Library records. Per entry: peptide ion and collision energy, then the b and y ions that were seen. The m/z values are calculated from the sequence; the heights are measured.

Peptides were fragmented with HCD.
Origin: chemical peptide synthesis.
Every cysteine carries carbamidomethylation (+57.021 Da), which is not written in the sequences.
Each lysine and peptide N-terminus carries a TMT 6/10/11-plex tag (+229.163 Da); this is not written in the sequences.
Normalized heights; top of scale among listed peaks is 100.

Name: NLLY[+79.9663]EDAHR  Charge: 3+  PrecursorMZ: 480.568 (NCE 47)
156.593	6	y2^2
175.119	30	y1
192.111	1	y3^2
312.178	8	y2
344.213	100	b1
383.215	20	y3
457.297	49	b2
498.242	7	y4
570.381	13	b3
627.284	5	y5
870.314	2	y6

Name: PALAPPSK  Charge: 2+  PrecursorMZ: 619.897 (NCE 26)
329.210	1	y4^2
376.276	2	y1
398.260	10	b2
511.344	30	b3
560.361	7	y3
582.381	90	b4
657.413	100	y4
679.434	2	b5
728.450	24	y5
841.534	6	y6
863.519	1	b7
912.572	2	y7

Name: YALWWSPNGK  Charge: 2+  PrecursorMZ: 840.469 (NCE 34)
376.276	20	y1
393.234	29	b1
433.297	15	y2
464.271	41	b2
577.355	60	b3
644.393	100	y4
731.425	46	y5
763.434	51	b4
917.504	30	y6
949.513	27	b5
1036.545	43	b6
1103.583	31	y7

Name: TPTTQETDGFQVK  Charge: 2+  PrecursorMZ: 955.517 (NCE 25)
331.218	100	b1
376.276	64	y1
475.344	20	y2
529.318	9	b3
603.403	17	y3
630.366	11	b4
750.471	5	y4
758.425	12	b5
790.412	72	y12^2
807.493	96	y5
887.467	17	b6
922.520	12	y6
988.515	7	b7
1023.567	20	y7
1103.542	84	b8
1152.610	16	y8
1160.563	4	b9
1280.668	10	y9
1307.632	11	b10
1381.716	9	y10
1435.690	17	b11
1534.759	26	b12
1579.817	78	y12

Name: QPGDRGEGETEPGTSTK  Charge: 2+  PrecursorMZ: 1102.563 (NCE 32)
358.229	53	b1
376.276	26	y1
455.282	2	b2
477.323	13	y2
564.355	13	y3
627.330	24	b4
665.403	5	y4
693.328	5	b11^2
722.425	5	y5
741.855	3	b12^2
783.431	12	b5
789.402	52	y13^2
819.477	100	y6
840.453	2	b6
846.916	2	y14^2
864.405	3	b15^2
914.929	6	b16^2
923.953	43	y16^2
948.520	8	y7
969.495	18	b7
1026.517	3	b8
1049.568	14	y8
1155.559	19	b9
1235.632	15	y10
1256.607	6	b10
1385.649	54	b11
1421.696	14	y12
1539.724	2	b13
1577.797	14	y13
1727.803	2	b15
1828.851	4	b16
1846.898	20	y16

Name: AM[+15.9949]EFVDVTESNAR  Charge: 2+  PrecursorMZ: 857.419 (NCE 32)
175.119	32	y1
246.156	7	y2
301.207	43	b1
360.199	5	y3
447.231	45	y4
448.243	10	b2
576.274	9	y5
577.285	13	b3
677.321	13	y6
724.354	12	b4
776.390	100	y7
823.422	11	b5
891.417	24	y8
938.449	31	b6
990.485	19	y9
1037.517	9	b7
1137.553	29	y10
1138.565	14	b8
1266.596	18	y11
1267.608	13	b9
1354.640	2	b10
1413.631	4	y12
1468.683	2	b11

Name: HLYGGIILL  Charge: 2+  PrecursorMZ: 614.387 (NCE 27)
132.102	1	y1
245.186	26	y2
358.270	3	y3
367.229	1	b1
379.213	18	b5^2
435.755	100	b6^2
480.313	2	b2
492.297	66	b7^2
548.839	11	b8^2
643.377	3	b3
700.398	1	b4
757.419	13	b5
870.503	42	b6
983.588	31	b7
1096.672	2	b8

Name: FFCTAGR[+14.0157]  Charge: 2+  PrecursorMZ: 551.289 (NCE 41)
189.135	100	y1
246.156	8	y2
317.193	16	y3
377.239	60	b1
418.241	12	y4
524.307	35	b2
578.271	13	y5
684.338	26	b3
725.340	23	y6
785.385	21	b4
856.422	8	b5
913.444	5	b6